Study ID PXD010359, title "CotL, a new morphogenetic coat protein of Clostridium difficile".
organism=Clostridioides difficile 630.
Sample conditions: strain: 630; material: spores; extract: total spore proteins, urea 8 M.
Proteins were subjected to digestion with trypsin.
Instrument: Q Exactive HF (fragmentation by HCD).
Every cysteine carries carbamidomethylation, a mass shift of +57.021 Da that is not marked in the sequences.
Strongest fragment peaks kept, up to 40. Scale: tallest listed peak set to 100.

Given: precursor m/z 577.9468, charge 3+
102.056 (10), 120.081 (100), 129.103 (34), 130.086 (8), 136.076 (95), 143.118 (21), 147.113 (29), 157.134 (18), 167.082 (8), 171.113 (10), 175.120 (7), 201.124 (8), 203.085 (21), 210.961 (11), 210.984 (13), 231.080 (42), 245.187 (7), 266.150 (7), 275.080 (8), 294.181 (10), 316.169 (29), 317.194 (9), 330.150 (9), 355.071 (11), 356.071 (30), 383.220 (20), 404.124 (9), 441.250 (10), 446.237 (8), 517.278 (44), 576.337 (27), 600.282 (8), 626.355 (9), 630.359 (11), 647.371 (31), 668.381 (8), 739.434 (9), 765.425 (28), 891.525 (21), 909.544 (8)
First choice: NCEIYYEIATSQLK (high)
Modifications: only the fixed ones
Elemental formula: C76H118N18O26S
Calculated monoisotopic mass: 1730.8185 Da
Mass error: +0.0 ppm
Bond coverage: 5 of 13
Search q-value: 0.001
Source protein: ABC-type transport system, multidrug-family ATP-binding/permease protein (CD630_28180, Q183Q4)
Precursor neutral mass: 1730.819 Da
Order taken from the database: N1-C2, I4-I8, T10-L13
What each peak is:
102.056 10 Imm-E
120.081 100 unknown
129.103 34 y1-H2O
130.086 8 y1-NH3
136.076 95 Imm-Y
143.118 21 unknown
147.113 29 y1
157.134 18 unknown
167.082 8 unknown
171.113 10 unknown
175.120 7 unknown
201.124 8 unknown
203.085 21 unknown
210.961 11 unknown
210.984 13 unknown
231.080 42 unknown
245.187 7 unknown
266.150 7 unknown
275.080 8 b2
294.181 10 unknown
316.169 29 unknown
317.194 9 unknown
330.150 9 unknown
355.071 11 unknown
356.071 30 unknown
383.220 20 unknown
404.124 9 b3
441.250 10 unknown
446.237 8 unknown
517.278 44 unknown
576.337 27 y5
600.282 8 unknown
626.355 9 unknown
630.359 11 unknown
647.371 31 y6
668.381 8 unknown
739.434 9 unknown
765.425 28 unknown
891.525 21 unknown
909.544 8 unknown